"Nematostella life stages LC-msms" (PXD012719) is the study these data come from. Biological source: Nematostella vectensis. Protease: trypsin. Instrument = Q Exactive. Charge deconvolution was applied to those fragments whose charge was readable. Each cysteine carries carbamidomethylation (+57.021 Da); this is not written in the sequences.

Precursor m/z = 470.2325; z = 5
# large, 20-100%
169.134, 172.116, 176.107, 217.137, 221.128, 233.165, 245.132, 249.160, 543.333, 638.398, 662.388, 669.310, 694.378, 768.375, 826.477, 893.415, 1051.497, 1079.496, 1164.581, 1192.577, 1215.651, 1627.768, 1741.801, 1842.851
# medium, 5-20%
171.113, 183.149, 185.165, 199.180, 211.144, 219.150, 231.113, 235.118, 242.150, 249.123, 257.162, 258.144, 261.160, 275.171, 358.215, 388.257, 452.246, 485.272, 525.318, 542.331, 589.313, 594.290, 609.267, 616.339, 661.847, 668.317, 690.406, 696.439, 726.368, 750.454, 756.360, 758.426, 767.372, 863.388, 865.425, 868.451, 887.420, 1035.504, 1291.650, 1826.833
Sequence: IMLFTNCDHPHIDDLHLQK
Est. probability: 0.99
Modified residues: only the fixed ones
Monoisotopic mass: 2346.1249 Da
Matched intensity: 29%
Cleavages seen: 11 of 18
Source protein: DNA helicase (NEMVEDRAFT_v1g238226, A7RH48)
Residues: 163-181
Species: Nematostella vectensis
Labelled peaks: 275.17: y2 +QK, 388.26: y3 +L, 525.32: y4 +H, 638.40: y5 +L, 868.45: y7 +DD, 1215.65: y10 +PHI, 1627.77: y13 +CDH, 1741.80: y14 +N, 1842.85: y15 +T, 245.13: b2 +IM, 358.22: b3 +L, 257.16: y2-H2O, 258.14: y2-NH3, 863.39: b7-NH3, 217.14: a2